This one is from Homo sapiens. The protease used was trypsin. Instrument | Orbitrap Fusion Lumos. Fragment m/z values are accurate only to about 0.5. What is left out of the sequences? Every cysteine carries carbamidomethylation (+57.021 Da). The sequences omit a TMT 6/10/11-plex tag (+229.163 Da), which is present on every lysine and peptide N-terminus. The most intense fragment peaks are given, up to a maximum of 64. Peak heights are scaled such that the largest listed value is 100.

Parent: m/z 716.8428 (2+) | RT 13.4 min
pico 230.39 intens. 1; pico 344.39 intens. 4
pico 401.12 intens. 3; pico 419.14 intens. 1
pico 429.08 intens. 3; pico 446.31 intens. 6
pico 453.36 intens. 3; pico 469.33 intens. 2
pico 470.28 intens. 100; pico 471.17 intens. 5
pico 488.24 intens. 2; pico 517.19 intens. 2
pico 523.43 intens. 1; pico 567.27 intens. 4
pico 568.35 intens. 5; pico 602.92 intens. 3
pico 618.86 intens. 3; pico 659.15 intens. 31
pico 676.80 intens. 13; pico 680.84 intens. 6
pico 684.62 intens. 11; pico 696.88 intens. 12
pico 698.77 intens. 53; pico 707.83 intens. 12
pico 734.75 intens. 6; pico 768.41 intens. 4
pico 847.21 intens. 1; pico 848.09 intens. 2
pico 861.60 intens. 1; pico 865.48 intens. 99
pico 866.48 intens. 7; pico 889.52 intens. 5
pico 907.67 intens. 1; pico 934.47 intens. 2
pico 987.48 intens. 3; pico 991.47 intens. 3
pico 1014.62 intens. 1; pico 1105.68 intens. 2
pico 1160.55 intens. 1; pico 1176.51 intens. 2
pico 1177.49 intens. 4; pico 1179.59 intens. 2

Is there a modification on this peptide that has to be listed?
Yes; phosphorylation on S3.

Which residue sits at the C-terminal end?
Residue: arginine (R).

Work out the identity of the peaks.
446.31 = y4, 768.41 = y8, 865.48 = y9, 344.39 = b1, 401.12 = b2, 568.35 = b3, 987.48 = b8, 934.47 = y10-H3PO4, 991.47 = y11-H3PO4, 470.28 = b3-H3PO4, 567.27 = b4-H3PO4, 889.52 = b8-H3PO4, 1160.55 = b11-H3PO4, 707.83 = precursor-H2O++, 471.17 = b3-H3PO4 iso1, 866.48 = y9 iso1

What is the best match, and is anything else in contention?
NGS(ph)PPPGAPSSR, confident

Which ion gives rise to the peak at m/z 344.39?
It is b1 at m/z 344.39: the first residue (N), charge 1+.